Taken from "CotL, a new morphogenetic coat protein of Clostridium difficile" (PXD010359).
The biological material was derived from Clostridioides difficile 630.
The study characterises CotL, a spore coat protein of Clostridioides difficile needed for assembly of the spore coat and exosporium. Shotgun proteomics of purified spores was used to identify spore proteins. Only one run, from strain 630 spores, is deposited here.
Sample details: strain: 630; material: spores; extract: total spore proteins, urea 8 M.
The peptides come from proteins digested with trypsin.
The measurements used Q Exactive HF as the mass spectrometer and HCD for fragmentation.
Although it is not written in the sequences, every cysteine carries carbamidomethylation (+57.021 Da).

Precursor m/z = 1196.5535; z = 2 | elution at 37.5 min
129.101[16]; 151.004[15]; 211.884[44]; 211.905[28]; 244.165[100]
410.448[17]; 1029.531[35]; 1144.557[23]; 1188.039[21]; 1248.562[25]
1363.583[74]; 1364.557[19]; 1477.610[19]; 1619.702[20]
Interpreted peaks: 244.165: y2, 1029.531: y10, 1144.557: y11, 1248.562: b10, 1363.583: b11, 1477.610: b12, 1619.702: b14, 129.101: y1-H2O, 1188.039: p-NH3++
Sequence: NGLQEEEREYN(deam)NAASQNSLPK
Probability correct: 85%
Alternatives: other (15%)
Mods: deamidation on N11
Chemical formula: C98H154N30O40
Precursor error: -0.6 ppm
From protein: DUF3298 domain-containing protein (CD630_35800, Q181I4)